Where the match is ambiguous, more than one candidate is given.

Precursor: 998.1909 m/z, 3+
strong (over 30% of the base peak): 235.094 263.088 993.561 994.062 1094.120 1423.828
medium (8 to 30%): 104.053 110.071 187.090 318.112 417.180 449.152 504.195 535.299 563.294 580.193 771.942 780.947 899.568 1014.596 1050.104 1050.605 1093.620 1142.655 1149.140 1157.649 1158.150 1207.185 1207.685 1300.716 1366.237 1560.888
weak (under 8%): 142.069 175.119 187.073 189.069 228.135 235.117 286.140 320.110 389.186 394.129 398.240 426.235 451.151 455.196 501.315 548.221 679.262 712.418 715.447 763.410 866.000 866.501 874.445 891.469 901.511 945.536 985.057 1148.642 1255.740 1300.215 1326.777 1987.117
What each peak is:
175.119 → y1+ +R
501.315 → y5+
715.447 → y7+ +TL
899.568 → y9+ +AL
1014.596 → y10+ +D
1142.655 → y11+ +Q
1255.740 → y12+ +L
1326.777 → y13+ +A
1423.828 → y14+ +P
712.418 → y14++
1560.888 → y15+ +H
780.947 → y15++
866.000 → y17++ +GL
901.511 → y18++ +A
993.561 → y20++ +PS
1050.104 → y21++ +L
1093.620 → y22++ +S
1157.649 → y23++ +Q
1207.185 → y24++ +V
1300.215 → y26++ +GE
263.088 → b2+ +MM
394.129 → b3+ +M
451.151 → b4+ +G
580.193 → b5+ +E
679.262 → b6+ +V
771.942 → y15-H2O++
1148.642 → y23-H2O++
1149.140 → y23-NH3++
235.094 → a2+
187.073 → internal-GE
189.069 → internal-MG
228.135 → internal-VQ
286.140 → internal-GEV
318.112 → internal-MGE
320.110 → internal-MMG
417.180 → internal-MGEV
426.235 → internal-QSLP
449.152 → internal-MMGE
563.294 → internal-PSAGLH
104.053 → imm. M
110.071 → imm. H
866.501 → y17++ 13C
994.062 → y20++ 13C
1050.605 → y21++ 13C
1094.120 → y22++ 13C
1158.150 → y23++ 13C
1207.685 → y24++ 13C
1300.716 → y26++ 13C
Interpretation: MMMGEVQSLPSAGLHPALQDALTLALAAR
Probability correct: 99%
Alternative assignments: none close
Mods: none; Chemical formula: C129H218N36O39S3; Matched intensity: 88%; Neutral mass: 2991.551 Da

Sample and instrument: enzyme=trypsin. Acquired with HCD fragmentation.